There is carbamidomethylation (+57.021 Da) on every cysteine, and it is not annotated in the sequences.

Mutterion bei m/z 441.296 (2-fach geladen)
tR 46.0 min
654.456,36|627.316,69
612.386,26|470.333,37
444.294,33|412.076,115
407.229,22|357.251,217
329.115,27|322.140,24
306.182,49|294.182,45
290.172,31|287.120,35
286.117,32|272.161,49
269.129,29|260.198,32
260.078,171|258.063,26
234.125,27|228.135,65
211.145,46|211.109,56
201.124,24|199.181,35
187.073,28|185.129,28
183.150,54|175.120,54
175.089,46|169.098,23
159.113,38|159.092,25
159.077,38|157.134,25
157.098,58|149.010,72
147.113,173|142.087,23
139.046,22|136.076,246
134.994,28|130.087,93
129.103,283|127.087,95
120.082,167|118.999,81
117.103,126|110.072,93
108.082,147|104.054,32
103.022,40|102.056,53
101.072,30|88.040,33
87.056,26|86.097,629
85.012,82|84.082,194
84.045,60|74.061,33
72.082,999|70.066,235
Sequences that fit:
1. VQAILPLK	95%
Modified residues: none
Explained intensity: 56%
Bonds covered: 5 of 7
Observed mass: 880.577 Da
Stretches of unproven order: V1-Q2, A3-I4
Fragment assignments: 147.113 is y1+ +K; 260.198 is y2+ +L; 357.251 is y3+ +P; 470.333 is y4+ +L; 654.456 is y6+ +AI; 228.135 is b2+ +VQ; 129.103 is y1-H2O+; 130.087 is y1-NH3+; 211.109 is b2-NH3+; 157.134 is int AI-CO; 183.150 is int LP-CO; 185.129 is int AI; 211.145 is int LP; 70.066 is imm P; 72.082 is imm V; 84.045 is imm Q-NH3; 84.082 is imm K-NH3; 86.097 is imm L/I; 101.072 is imm Q

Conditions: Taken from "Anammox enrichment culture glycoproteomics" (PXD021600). Organisms in this study: Candidatus Kuenenia stuttgartensis and Candidatus Brocadia sapporoensis. Experimental condition: material: enrichment culture biomass. The proteins were cleaved with trypsin. Mass spectrometer: Q Exactive. Fragmentation method: HCD.